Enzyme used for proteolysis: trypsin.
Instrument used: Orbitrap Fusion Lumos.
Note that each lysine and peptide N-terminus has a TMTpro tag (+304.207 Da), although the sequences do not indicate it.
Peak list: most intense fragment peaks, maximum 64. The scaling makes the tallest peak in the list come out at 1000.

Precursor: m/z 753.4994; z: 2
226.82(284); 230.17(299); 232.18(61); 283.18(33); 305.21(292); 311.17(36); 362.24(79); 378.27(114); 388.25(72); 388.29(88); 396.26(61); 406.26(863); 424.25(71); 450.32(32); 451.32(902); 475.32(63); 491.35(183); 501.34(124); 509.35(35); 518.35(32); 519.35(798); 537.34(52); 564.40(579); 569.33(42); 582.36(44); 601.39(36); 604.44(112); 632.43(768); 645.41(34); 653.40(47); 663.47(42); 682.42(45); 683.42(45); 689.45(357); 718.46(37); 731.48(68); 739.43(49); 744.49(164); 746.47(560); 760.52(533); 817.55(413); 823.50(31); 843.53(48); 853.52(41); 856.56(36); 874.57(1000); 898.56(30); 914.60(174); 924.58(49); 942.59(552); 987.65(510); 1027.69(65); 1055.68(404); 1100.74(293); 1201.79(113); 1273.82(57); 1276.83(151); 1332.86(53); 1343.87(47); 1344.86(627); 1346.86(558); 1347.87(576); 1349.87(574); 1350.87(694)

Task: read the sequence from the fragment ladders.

The precursor at m/z 753.4994 with charge 2+ has a neutral mass of 1504.984 Da.

The y-ion series, read from the C-terminus, with a start of 19.018 (water plus a proton):
y1 451.32: +432.30 = K(+304.21)
y2 564.40: +113.08 = L/I
y3 663.47: +99.07 = V
y4 760.52: +97.05 = P
y5 817.55: +57.03 = G
y6 874.57: +57.02 = G
y7 987.65: +113.08 = L/I
y8 1100.74: +113.09 = L/I
Gap from the last y ion to MH+: 405.25 = T with the terminal +304.21

b fragments, read from the N-terminus, starting with one proton (1.007):
b1 406.26: +405.25 = T with the terminal +304.21
b2 519.35: +113.09 = L/I
b3 632.43: +113.08 = L/I
b4 689.45: +57.02 = G
b5 746.47: +57.02 = G
b6 843.53: +97.06 = P
b7 942.59: +99.06 = V
b8 1055.68: +113.09 = L/I
Difference between MH+ less water and the last b ion: 432.30 = K(+304.21)

For the matched peptide, TILGGPVLK, the calculated mass is 1504.984 Da. The mass differences alone cannot distinguish L from I.

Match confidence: 0.99
Ion assignments: y6 874.57, y1 451.32, b1 406.26, b2 519.35, b3 632.43, y2 564.40, b5 746.47, b7 942.59, y4 760.52, y7 987.65, y5 817.55, b8 1055.68, b4 689.45, y8 1100.74, tag ion 305.21, a2 491.35, a7 914.60, p-H2O^2 744.49, b2-H2O 501.34, a1 378.27, a3 604.44, a8 1027.69, b7-H2O 924.58, b6 843.53, y3 663.47, internal-GGPV 311.17